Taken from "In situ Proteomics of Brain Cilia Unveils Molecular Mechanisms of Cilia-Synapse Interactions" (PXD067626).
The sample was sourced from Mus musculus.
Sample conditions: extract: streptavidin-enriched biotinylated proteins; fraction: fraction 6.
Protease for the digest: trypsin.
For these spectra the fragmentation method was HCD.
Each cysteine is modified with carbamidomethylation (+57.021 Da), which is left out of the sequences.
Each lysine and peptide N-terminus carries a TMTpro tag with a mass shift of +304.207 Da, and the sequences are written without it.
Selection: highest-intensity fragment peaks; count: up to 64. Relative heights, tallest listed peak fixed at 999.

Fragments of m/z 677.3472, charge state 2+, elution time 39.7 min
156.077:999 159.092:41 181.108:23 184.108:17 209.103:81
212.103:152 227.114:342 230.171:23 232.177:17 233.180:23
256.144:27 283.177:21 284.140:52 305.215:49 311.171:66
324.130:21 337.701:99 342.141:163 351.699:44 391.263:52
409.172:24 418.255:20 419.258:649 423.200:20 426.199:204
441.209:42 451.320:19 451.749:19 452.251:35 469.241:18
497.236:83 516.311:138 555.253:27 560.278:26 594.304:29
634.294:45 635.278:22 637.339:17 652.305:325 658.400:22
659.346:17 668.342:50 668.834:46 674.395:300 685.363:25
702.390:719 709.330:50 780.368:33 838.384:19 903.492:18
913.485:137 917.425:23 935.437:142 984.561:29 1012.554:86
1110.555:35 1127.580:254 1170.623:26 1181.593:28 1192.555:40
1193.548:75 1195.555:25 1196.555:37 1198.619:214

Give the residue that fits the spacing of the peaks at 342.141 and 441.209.
They sit 99.068 apart, and that matches valine (V) (residue mass 99.068).

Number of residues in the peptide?
It has 9 residues.

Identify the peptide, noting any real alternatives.
NPWPNVDAH (prob. 99%)

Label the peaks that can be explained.
156.077: y1
702.390: b3
419.258: b1
227.114: y2
652.305: y6
674.395: a3
1127.580: b7
1198.619: b8
426.199: internal-PNVD
342.141: y3
212.103: y4-H2O++
935.437: y8
516.311: b2
913.485: b5
1012.554: b6
497.236: internal-PNVDA
209.103: y2-H2O
311.171: internal-PNV
391.263: a1
284.140: internal-PW
668.342: precursor-H2O++
709.330: internal-PWPNVD
305.215: whole tag
668.834: precursor-NH3++
634.294: y6-H2O
441.209: y4
159.092: imm. W
1110.555: b7-NH3
594.304: internal-PWPNV
984.561: a6
1181.593: b8-NH3
555.253: y5
256.144: internal-PW-CO
1170.623: a8
685.363: b3-NH3
917.425: y8-H2O
635.278: y6-NH3
324.130: y3-H2O
423.200: y4-H2O
838.384: y7

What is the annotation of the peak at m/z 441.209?
m/z 441.209 is labelled y4, which refers to the last 4 residues (VDAH), charge 1+.

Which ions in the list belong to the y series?
y1, y2, y3, y4, y5, y6, y7 and y8.

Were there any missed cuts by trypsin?
No site was missed.